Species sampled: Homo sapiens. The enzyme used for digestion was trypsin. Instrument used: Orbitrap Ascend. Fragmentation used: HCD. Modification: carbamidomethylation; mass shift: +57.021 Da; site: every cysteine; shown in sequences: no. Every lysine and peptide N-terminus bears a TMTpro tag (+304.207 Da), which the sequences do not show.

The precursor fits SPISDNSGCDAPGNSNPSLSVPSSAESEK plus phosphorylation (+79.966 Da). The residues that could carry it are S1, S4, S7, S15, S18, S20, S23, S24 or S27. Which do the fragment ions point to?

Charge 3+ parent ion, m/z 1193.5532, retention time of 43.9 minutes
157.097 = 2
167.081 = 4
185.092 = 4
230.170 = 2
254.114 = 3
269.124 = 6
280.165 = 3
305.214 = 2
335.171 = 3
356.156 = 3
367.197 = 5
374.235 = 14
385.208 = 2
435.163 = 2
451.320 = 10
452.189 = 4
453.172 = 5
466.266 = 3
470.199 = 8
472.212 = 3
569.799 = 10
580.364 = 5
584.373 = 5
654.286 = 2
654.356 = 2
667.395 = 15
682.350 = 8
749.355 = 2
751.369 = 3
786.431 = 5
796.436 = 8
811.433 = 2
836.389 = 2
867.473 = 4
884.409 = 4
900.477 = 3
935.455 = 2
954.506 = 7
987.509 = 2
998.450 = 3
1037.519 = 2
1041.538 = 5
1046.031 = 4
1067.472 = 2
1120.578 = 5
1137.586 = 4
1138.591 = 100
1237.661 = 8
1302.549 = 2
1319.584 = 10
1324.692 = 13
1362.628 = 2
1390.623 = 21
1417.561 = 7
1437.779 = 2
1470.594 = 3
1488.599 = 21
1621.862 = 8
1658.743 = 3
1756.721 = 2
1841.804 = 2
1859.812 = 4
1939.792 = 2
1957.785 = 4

The peptide is S[+79.9663]PISDNSGCDAPGNSNPSLSVPSSAESEK, with the modification on S1. Checked against b1 at 472.212 and b3 at 682.350: S1 fits, no fit for S4. Putting the modification on S1 matches b1 at 472.212, b3 at 682.350 and b5 at 884.409; putting it on S7 does not. Putting the modification on S1 matches b3 at 682.350, b10 at 1417.561 and b11 at 1488.599; putting it on S15 does not.

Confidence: almost certain
Fragment ions:
y1	451.320
y2	580.364
y3	667.395
y4	796.436
y5	867.473
y6	954.506
y7	1041.538
y8	1138.591
y8^2	569.799
y9	1237.661
y10	1324.692
y11	1437.779
y13	1621.862
y13^2	811.433
y18^2	1046.031
b1	472.212
b3	682.350
b5	884.409
b6	998.450
b10	1417.561
b11	1488.599
b14	1756.721
b16	1957.785
y8-H2O	1120.578
y18-NH3^2	1037.519
b3-H3PO4	584.373
b4-H2O	751.369
b5-H3PO4	786.431
b6-H3PO4	900.477
b7-H3PO4	987.509
b7-H2O	1067.472
b10-H3PO4	1319.584
b11-H3PO4	1390.623
b11-H2O	1470.594
b14-H3PO4	1658.743
b16-H3PO4	1859.812
b16-H2O	1939.792
a3	654.356
int(PS-CO)	157.097
int(PS-H2O)	167.081
int(PS)	185.092
int(PGN)	269.124
int(PGNS)	356.156
int(PSLS)	385.208
int(PGNSN)	470.199
tag ion	305.214